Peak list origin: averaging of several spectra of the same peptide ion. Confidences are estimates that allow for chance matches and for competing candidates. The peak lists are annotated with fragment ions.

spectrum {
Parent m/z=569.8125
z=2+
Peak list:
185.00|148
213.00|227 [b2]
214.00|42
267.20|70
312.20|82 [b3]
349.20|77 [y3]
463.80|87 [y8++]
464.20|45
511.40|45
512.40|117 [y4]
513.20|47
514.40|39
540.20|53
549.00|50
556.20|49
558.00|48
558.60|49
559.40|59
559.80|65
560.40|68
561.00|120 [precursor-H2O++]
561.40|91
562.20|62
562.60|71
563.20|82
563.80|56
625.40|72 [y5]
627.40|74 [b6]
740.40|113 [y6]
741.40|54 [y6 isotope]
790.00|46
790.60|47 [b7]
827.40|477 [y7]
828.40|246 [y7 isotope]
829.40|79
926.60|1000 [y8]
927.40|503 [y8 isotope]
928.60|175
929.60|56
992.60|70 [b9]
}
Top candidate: VLVSDLYAMK
Confidence: 99%
Monoisotopic mass: 1137.6104 Da | Explained intensity: 68%

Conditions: The sample is from Danio rerio. Fragmentation: CID. Low-resolution MS/MS; allow 0.5 m/z on fragment masses.